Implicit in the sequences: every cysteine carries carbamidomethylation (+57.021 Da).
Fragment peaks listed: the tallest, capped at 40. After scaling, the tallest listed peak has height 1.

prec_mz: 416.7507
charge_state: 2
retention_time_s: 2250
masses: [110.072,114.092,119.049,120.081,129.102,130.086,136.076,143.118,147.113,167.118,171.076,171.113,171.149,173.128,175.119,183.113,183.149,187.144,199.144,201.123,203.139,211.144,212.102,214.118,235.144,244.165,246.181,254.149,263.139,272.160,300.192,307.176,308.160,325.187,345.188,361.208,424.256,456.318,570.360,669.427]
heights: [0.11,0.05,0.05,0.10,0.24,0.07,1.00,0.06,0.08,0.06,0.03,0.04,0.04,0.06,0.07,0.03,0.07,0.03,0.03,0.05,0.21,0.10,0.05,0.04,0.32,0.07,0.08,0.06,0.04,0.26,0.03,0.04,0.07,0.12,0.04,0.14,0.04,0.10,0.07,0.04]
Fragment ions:
129.102	y1-H2O
130.086	y1-NH3
136.076	imm(Y)
147.113	y1
183.149	int. PI-CO
211.144	int. PI
212.102	int. NP
214.118	int. VN
235.144	a2
246.181	y2
263.139	b2
325.187	int. NPI
424.256	int. VNPI
456.318	y4
570.360	y5
669.427	y6
Peptide: YVNPIVK (confidence 0.99)
Modifications: none
Formula: C40H65N9O10
Explained intensity: 59%
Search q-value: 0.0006
From protein: Complement C5 (C5, A0A9L0RMF3)
Species: Equus caballus
Precursor neutral mass: 831.487 Da
Residues the ladder does not order: P4-I5

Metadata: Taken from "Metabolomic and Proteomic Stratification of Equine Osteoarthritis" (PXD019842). This one is from Equus caballus. Sample details: material: synovial fluid; extract: ProteoMiner depleted. Digested with trypsin. Recorded on Q Exactive.